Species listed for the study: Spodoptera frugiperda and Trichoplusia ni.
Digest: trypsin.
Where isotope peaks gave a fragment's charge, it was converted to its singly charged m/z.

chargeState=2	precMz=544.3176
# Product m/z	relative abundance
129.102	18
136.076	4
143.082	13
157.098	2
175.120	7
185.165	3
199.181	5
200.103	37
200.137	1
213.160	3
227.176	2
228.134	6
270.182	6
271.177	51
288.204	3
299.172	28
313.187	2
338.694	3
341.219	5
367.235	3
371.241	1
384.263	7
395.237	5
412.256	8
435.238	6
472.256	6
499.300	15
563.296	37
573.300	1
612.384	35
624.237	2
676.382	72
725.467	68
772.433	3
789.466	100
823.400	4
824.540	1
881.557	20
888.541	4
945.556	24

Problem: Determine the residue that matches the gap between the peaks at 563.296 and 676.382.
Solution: The spacing of 113.086 matches leucine or isoleucine (L/I), whose residue mass is 113.084.

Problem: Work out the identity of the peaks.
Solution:
mz,ion
129.102,internal GV-CO
143.082,b2+
157.098,internal GV
175.120,y1+
185.165,internal VI-CO
199.181,internal IL-CO
200.103,b3+
213.160,internal VI
227.176,internal IL
228.134,internal AGV
270.182,internal GVI
271.177,y2-NH3+
288.204,y2+
299.172,b4+
338.694,y5++
341.219,internal AGVI
371.241,y3-CH4SO+
384.263,a5+
395.237,y6++
412.256,b5+
435.238,y3+
499.300,y4-CH4SO+
563.296,y4+
612.384,y5-CH4SO+
676.382,y5+
725.467,y6-CH4SO+
772.433,y6-NH3+
789.466,y6+
824.540,y7-CH4SO+
881.557,y8-CH4SO+
888.541,y7+
945.556,y8+

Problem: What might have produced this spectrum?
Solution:
1) AAGVILQM(ox)IR	0.99

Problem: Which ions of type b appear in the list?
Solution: b2, b3, b4 and b5.

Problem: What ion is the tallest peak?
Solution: The peak at m/z 789.466 belongs to y6+, i.e. the last 6 residues (ILQMIR), charge 1+.

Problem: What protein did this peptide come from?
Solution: RuvB-like helicase (LOC118281057, A0A9R0EZE3, Spodoptera frugiperda), residues 54 to 63 (shared; other genes: 2).